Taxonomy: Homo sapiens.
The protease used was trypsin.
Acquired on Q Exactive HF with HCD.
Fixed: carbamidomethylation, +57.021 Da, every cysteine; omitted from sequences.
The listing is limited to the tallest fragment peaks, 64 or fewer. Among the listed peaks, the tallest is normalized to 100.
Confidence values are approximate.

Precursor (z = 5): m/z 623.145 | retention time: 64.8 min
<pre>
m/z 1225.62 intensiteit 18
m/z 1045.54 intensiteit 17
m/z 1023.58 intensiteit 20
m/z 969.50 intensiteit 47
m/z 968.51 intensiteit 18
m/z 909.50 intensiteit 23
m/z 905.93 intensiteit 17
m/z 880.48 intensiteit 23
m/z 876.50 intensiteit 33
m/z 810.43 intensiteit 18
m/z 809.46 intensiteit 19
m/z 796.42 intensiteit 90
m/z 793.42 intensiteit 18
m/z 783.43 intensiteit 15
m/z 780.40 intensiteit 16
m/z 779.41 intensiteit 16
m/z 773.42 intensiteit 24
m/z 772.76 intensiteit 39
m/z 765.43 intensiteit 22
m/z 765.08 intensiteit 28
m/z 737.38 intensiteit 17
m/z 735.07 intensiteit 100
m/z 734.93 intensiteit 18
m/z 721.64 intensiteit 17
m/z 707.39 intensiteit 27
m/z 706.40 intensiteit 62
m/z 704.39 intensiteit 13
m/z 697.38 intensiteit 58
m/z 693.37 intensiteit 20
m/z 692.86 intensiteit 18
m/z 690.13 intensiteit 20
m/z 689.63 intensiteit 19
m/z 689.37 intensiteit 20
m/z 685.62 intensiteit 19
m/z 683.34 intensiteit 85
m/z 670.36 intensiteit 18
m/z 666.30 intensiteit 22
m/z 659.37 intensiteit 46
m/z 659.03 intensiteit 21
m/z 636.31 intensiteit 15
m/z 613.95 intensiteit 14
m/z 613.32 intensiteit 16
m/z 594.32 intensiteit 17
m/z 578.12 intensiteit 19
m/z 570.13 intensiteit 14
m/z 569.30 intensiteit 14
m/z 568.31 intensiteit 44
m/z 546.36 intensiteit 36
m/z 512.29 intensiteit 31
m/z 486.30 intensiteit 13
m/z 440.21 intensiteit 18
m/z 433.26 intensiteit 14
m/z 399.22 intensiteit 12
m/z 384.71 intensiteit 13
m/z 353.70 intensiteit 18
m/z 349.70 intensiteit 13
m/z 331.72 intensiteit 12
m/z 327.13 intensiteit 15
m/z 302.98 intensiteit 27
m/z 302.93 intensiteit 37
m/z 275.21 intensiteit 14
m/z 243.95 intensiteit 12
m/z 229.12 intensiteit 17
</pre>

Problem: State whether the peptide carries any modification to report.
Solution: None.

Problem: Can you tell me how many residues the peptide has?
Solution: It contains 28 residues.

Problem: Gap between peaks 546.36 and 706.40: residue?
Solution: The two peaks differ by 160.04; this matches cysteine (C) with carbamidomethylation, residue mass 160.03.

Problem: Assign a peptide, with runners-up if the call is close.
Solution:
* DIKPDNLLLDSKGHVKLSDFGLCTGLKK (confidence 99%)

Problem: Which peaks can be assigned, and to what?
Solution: y2 = 275.21 | y5 = 546.36 | y6 = 706.40 | y6(2+) = 353.70 | y8 = 876.50 | y9 = 1023.58 | y9(2+) = 512.29 | y11 = 1225.62 | y11(2+) = 613.32 | y14(2+) = 783.43 | y15(3+) = 568.31 | y16(2+) = 880.48 | y18(3+) = 659.03 | y19(2+) = 1045.54 | y19(3+) = 697.38 | y20(3+) = 735.07 | y21(3+) = 772.76 | b2 = 229.12 | b5 = 569.30 | b6 = 683.34 | b7 = 796.42 | b8 = 909.50 | b21(3+) = 765.08 | y6-NH3 = 689.37 | b6-NH3 = 666.30 | b7-NH3 = 779.41 | int PDN = 327.13 | int PDNL = 440.21 | y18(3+) iso1 = 659.37

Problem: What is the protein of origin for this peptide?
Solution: Serine/threonine-protein kinase 38 (STK38, Q15208), residues 212 to 239.